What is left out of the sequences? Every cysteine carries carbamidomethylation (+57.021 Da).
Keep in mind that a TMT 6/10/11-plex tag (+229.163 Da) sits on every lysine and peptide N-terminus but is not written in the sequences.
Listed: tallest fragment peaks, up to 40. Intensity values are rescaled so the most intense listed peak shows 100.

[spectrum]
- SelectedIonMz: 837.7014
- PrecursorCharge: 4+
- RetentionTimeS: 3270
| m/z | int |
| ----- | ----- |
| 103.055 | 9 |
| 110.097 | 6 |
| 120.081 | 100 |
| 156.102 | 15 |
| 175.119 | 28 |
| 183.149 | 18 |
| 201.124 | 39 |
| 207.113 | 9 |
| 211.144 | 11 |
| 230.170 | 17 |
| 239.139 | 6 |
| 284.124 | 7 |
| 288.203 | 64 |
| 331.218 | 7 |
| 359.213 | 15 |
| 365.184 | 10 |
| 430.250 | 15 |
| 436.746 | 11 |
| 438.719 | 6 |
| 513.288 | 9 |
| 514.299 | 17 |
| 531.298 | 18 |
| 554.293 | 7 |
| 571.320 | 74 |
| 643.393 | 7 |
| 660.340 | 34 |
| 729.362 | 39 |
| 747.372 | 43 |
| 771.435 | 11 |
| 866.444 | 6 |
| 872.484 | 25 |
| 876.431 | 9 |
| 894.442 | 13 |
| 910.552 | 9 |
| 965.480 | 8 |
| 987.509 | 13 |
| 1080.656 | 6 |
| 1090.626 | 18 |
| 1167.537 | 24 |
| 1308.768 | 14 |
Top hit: EATESFASDPILYRPVAVALDTKGPEI
Confidence: 90%
Other contenders: none
Modifications: only the fixed ones | Chemical formula: C146[13C]8H245N33[15N]2O47 | Precursor error: -9.0 ppm | Share of listed intensity explained: 50% | From protein: Pyruvate kinase PKM (Pkm, P52480) | Species: Mus musculus | Observed mass: 3346.776 Da | Residues the ladder does not order: S8-D9, P10-I27
Annotation: 120.081 [imm F], 747.372 [b5], 729.362 [b5-18], 660.340 [b4], 1167.537 [b9], 531.298 [b3], 183.149 [internal-PI-28], 230.170 [cleaved tag], 430.250 [b2], 359.213 [b1], 894.442 [b6], 211.144 [internal-PI], 513.288 [b3-18], 876.431 [b6-18], 965.480 [b7], 331.218 [a1], 643.393 [internal-PILYR], 284.124 [internal-GPE], 866.444 [a6]

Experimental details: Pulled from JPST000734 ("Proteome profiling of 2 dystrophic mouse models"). Biological source: Mus musculus. Sample conditions: strain: C57BL/6 background; material: tibialis anterior muscle; health: mixed: healthy and Duchenne muscular dystrophy models; time: 80 weeks of age; multiplexed genotypes: wild type, mdx, mdx52 (3 mice each); fraction: IEF fraction 23. Protease for the digest: trypsin. The spectra come from Q Exactive, and fragmentation was by HCD.